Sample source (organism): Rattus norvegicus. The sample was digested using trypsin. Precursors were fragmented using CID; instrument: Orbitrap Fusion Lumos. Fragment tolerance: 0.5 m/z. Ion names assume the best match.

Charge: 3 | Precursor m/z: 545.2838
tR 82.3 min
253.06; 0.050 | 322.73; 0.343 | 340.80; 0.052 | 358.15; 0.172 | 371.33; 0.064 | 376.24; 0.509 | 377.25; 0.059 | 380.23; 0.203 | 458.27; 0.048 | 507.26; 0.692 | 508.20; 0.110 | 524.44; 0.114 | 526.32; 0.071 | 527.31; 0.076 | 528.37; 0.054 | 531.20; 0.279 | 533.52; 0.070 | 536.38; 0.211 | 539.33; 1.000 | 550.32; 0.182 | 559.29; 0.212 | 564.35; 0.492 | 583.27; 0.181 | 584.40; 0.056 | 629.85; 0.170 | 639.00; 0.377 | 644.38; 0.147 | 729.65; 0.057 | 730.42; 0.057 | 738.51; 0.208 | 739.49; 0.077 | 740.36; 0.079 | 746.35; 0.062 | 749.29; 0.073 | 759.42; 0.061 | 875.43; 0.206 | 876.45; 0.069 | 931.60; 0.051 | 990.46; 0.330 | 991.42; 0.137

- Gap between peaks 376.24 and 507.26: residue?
  Between the peaks lies a gap of 131.02, matching methionine (M), for which the residue mass is 131.04.

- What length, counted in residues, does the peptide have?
  9 residues long.

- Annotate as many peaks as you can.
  [(376.24, "y1 +K(tmt)"), (507.26, "y2 +M"), (644.38, "y3 +H"), (322.73, "y3^2"), (759.42, "y4 +D"), (380.23, "y4^2"), (526.32, "y6^2 +YE"), (639.00, "y8^2 +PQ"), (358.15, "b1 +(tmt)-Q"), (583.27, "b3 +PQ"), (746.35, "b4 +Y"), (875.43, "b5 +E"), (990.46, "b6 +D"), (564.35, "b7^2 +H"), (371.33, "y4-H2O^2"), (629.85, "b8^2 or y8-H2O^2"), (539.33, "prec-H2O^3"), (377.25, "y1 13C"), (508.20, "y2 13C"), (584.40, "b3 13C"), (876.45, "b5 13C"), (991.42, "b6 13C")]

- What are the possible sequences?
  (tmt)-QPQYEDHMK(tmt)
Confidence in the match: firm, 99%

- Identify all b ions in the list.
  b1, b3, b4, b5, b6 and b7.